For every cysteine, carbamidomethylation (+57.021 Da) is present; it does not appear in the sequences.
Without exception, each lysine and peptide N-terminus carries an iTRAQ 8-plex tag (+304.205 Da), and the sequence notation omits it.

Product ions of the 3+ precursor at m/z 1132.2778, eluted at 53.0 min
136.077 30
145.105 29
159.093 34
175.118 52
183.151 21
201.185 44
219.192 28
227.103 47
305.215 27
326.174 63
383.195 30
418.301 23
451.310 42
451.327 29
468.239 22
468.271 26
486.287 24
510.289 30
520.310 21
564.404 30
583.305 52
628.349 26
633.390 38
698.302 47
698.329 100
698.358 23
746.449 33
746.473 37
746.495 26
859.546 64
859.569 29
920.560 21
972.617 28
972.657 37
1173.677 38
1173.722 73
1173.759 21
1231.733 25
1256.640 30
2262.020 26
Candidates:
* TNILLLGDSMGDLTMADGVPGVENILK	fairly confident
Modified residues: only the fixed ones
Chemical formula: C134[13C]14H252N36[15N]2O47S2
Monoisotopic mass: 3393.8349 Da
Explained intensity: 31%
Protein match: 5'-nucleotidase (NT5C3A, A0ABI8A2J0)
Protein's organism: Felis catus
Measured neutral mass: 3393.812 Da
Residues whose order the peaks leave open: T1-N2, G7-S9, M10-V19, P20-V22, E23-I25
Matched peaks: 451.310 is y1+ +K | 564.404 is y2+ +L | 920.560 is y5+ +ENI | 1173.722 is y8+ +PGV | 520.310 is b2+ +TN | 633.390 is b3+ +I | 746.473 is b4+ +L | 859.546 is b5+ +L | 972.657 is b6+ +L | 1231.733 is b9+ +GDS | 383.195 is internal PGVE | 305.215 is whole tag

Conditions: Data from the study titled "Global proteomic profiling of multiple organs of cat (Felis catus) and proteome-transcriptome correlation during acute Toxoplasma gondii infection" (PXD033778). The analysed material came from Felis catus. The sample: time: 7 days post-infection. Protease: trypsin. Which instrument? TripleTOF 5600.